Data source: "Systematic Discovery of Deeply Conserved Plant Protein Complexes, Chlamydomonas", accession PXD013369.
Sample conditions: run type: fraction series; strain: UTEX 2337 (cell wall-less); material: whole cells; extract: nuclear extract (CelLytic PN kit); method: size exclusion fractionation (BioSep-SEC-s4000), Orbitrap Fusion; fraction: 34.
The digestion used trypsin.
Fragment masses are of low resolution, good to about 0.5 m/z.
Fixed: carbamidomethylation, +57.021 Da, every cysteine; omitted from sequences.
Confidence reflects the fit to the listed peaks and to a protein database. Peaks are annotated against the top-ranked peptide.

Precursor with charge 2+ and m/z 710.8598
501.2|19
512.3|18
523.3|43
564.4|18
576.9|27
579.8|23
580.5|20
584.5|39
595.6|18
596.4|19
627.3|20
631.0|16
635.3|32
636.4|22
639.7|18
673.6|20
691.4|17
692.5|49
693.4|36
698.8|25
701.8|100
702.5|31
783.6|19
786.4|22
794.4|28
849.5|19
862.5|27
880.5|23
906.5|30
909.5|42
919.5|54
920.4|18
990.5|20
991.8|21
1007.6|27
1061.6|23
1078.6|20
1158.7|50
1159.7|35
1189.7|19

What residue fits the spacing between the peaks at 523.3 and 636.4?
Delta = 113.1; match: leucine or isoleucine (L/I) (residue mass 113.1).

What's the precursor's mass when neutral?
In daltons, 1419.705, from (m/z − 1.00728) × 2.

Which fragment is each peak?
- 523.3: y4
- 636.4: y5 +I
- 794.4: y7 +GT
- 909.5: y8 +D
- 512.3: b5
- 627.3: b6 +D
- 1061.6: b10
- 1189.7: b11 +Q
- 880.5: b9-18
- 701.8: prec-18(2+)

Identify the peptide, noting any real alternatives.
AAQQLDGTIYQGR
Conf.: 99%

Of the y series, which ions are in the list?
y4, y5, y7 and y8.

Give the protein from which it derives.
RRM domain-containing protein (CHLRE_16g685200v5, A0A2K3CUS5), residues 524 to 536.